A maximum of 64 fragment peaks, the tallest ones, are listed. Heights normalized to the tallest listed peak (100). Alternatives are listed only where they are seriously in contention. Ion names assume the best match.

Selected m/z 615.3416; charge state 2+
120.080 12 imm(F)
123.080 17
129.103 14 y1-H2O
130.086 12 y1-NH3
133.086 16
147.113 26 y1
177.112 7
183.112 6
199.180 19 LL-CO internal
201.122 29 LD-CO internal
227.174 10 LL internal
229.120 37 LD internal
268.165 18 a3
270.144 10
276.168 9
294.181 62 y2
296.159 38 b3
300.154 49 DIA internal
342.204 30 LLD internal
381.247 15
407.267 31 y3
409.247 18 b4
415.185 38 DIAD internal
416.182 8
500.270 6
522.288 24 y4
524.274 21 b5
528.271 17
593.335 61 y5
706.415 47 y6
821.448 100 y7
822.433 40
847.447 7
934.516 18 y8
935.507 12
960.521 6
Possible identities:
1. (-17.03)-QALLDIADLFK (99%)
Modified residues: cyclisation to pyroglutamate on the N-terminus
Calculated mass: 1228.6703 Da
Taxon: Rattus norvegicus
Measured neutral mass: 1228.669 Da
Order taken from the database: Q1-L3

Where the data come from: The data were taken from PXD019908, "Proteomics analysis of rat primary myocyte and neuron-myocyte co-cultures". The sample analysed here came from Rattus norvegicus. The sample: material: neonatal cardiomyocyte and sympathetic neuron co-culture cells; treatment: co-culture with sympathetic stellate neurons. Protease: trypsin. The instrument in this experiment was Q Exactive.